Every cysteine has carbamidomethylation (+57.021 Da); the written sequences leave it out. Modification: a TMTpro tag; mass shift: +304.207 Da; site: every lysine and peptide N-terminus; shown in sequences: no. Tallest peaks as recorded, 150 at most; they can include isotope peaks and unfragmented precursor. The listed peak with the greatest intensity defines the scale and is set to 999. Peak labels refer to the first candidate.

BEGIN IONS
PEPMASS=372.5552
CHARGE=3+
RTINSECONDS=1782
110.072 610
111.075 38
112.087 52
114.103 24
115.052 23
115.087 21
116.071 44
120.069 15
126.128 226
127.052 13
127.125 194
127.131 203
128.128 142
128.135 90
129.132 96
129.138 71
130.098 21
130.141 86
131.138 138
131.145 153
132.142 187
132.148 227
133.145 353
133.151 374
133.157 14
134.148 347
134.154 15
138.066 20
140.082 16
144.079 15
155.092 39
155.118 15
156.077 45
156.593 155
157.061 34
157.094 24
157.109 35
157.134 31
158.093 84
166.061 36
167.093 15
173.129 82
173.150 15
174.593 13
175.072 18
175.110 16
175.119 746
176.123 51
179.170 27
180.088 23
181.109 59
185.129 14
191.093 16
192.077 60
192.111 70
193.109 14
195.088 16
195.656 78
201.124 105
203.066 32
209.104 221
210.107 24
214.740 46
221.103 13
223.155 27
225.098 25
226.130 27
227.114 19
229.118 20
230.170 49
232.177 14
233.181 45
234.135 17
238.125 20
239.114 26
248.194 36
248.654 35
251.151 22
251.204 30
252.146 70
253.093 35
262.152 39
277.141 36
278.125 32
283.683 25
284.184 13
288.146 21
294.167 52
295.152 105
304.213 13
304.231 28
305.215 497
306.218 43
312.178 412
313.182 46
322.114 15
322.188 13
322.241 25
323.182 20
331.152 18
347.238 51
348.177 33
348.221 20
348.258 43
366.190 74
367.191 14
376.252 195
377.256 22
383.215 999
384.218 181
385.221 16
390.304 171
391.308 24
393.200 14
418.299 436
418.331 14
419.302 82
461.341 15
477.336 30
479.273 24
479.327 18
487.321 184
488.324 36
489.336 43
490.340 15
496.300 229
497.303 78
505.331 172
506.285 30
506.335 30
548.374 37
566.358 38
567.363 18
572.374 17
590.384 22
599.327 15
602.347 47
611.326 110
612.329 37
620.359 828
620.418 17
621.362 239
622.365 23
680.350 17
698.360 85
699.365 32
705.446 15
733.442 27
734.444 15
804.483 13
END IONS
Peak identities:
  175.119 y1
  312.178 y2
  156.593 y2++
  383.215 y3
  192.111 y3++
  496.300 y4
  248.654 y4++
  611.326 y5
  698.360 y6
  418.299 b1
  505.331 b2
  620.359 b3
  733.442 b4
  804.483 b5
  157.109 y1-H2O
  158.093 y1-NH3
  294.167 y2-H2O
  295.152 y2-NH3
  366.190 y3-NH3
  479.273 y4-NH3
  680.350 y6-H2O
  487.321 b2-H2O
  602.347 b3-H2O
  390.304 a1
  477.336 a2
  705.446 a4
  157.134 IA-CO internal
  175.072 SD-CO internal
  181.109 AH-CO internal
  185.129 IA internal
  201.124 DI-CO internal
  203.066 SD internal
  209.104 AH internal
  229.118 DI internal
  322.188 IAH internal
  110.072 imm H
  112.087 imm R-NH3
  305.215 intact tag
  126.128 tag reporter
  127.125 tag reporter
  127.131 tag reporter
  128.128 tag reporter
  128.135 tag reporter
  129.132 tag reporter
  129.138 tag reporter
  130.141 tag reporter
  131.138 tag reporter
  131.145 tag reporter
  132.142 tag reporter
  132.148 tag reporter
  133.145 tag reporter
  133.151 tag reporter
  133.157 tag reporter
  134.148 tag reporter
  134.154 tag reporter
  111.075 imm H M+1
  157.094 y2++ M+1
  176.123 y1 M+1
  210.107 AH internal M+1
  306.218 intact tag M+1
  313.182 y2 M+1
  367.191 y3-NH3 M+1
  384.218 y3 M+1
  385.221 y3 M+2
  391.308 a1 M+1
  419.302 b1 M+1
  488.324 b2-H2O M+1
  497.303 y4 M+1
  506.335 b2 M+1
  612.329 y5 M+1
  621.362 b3 M+1
  622.365 b3 M+2
  699.365 y6 M+1
  734.444 b4 M+1
Putative peptide: LSDIAHR
ID confidence: 99%
Other possibilities: none found
Formula: C42[13C]7H83N13[15N]2O14; Monoisotopic mass: 1114.6419 Da; Precursor mass error: +1.6 ppm; Matched intensity: 83%; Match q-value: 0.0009; From protein: Fructose-bisphosphate aldolase A (ALDOA, P04075); Measured neutral mass: 1114.644 Da; Termini: one end was not made by the enzyme

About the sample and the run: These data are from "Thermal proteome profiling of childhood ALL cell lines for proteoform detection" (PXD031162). The sample analysed here came from Homo sapiens. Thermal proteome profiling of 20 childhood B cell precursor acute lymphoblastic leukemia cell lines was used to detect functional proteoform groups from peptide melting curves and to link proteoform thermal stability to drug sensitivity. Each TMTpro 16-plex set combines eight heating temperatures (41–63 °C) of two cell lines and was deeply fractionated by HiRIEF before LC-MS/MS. Sample conditions: material: cells; health: childhood B cell precursor acute lymphoblastic leukemia; extract: soluble protein after heat treatment; fraction: 55. Proteolysis: trypsin. The instrument was Q Exactive HF, and the fragmentation method was HCD.